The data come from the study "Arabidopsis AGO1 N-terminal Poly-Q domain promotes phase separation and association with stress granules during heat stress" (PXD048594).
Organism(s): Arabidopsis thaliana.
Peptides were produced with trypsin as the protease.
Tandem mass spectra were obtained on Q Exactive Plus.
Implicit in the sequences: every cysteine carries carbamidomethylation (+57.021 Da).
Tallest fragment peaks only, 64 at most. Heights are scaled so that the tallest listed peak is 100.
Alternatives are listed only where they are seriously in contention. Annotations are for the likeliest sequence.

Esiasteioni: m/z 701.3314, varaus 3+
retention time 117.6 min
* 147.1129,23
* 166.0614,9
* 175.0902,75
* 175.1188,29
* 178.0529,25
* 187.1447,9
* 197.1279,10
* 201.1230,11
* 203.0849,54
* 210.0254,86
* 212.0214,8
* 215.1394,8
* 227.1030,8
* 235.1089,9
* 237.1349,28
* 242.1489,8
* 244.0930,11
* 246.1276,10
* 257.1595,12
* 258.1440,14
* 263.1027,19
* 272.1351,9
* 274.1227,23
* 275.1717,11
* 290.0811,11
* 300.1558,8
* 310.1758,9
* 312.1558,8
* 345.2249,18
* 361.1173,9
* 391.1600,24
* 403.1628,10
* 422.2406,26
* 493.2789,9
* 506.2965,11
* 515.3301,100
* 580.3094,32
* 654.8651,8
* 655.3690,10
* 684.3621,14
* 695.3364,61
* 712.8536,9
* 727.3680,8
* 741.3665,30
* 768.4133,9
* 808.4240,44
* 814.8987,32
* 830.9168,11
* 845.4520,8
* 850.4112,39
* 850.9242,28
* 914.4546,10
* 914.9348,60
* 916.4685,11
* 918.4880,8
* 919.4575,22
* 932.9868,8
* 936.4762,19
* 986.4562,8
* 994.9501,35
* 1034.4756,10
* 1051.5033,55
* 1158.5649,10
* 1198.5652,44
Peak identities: 175.1188: y1 +R; 345.2249: y3 +LG; 712.8536: y12++; 741.3665: y13++ +G; 814.8987: y14++ +F; 850.4112: y15++ +A; 914.9348: y16++ +E; 994.9501: y17++ +C; 274.1227: b2 +IC; 403.1628: b3 +E; 246.1276: a2; 695.3364: parent-H2O+++; 361.1173: CEA internal
Best match: ICEAFGANRYPFSEDLGR
How sure: 90%
PTMs: only the fixed ones
Monoisotopic mass: 2100.9687 Da
Intensity explained: 26%
Observed mass: 2100.972 Da
Further peaks fit a co-eluting peptide: AMFDQIDSAFQK, 2+, precursor 700.83. Ions: 147.1129: y1; 203.0849: b2; 275.1717: y2; 422.2406: y3; 493.2789: y4; 580.3094: y5; 808.4240: y7; 936.4762: y8; 1051.5033: y9